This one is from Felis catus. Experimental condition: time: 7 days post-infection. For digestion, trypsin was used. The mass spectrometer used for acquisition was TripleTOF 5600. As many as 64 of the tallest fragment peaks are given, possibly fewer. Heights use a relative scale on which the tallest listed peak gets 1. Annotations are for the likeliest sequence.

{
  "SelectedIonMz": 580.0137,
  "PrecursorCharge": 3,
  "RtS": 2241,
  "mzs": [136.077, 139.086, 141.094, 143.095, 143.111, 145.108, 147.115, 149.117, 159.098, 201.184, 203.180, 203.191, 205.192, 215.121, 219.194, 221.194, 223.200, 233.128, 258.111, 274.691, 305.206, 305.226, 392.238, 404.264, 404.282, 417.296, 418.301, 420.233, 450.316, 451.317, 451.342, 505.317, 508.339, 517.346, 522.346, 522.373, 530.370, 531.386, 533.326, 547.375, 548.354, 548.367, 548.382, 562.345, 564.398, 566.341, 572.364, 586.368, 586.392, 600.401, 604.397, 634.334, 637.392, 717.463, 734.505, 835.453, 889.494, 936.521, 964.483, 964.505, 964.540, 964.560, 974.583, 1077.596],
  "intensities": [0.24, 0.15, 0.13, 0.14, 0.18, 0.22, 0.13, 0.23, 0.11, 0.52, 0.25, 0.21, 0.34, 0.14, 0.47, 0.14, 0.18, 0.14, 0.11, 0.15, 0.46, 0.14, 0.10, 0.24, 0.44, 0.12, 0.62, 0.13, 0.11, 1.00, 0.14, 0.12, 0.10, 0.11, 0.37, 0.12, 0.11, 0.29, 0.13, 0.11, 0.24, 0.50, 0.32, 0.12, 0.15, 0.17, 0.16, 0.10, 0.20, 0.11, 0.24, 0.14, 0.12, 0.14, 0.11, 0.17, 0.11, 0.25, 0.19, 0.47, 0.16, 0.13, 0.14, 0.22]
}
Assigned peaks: 451.317 y1 +K(itraq8), 548.367 y2 +P, 274.691 y2^2, 418.301 b1 +(itraq8)-I, 531.386 b2 +L, 835.453 b5 +SC(cam)G, 964.505 b6 +E, 1077.596 b7 +L, 600.401 b3-H2O
Match: (itraq8)-ILSC(cam)GELIPK(itraq8) (confidence 99%)
Mods: an iTRAQ 8-plex tag on the N-terminus, carbamidomethylation on C4 and an iTRAQ 8-plex tag on K10; Mass error: -7.3 ppm; Measured neutral mass: 1737.019 Da; Order not shown by the fragments: S3-G5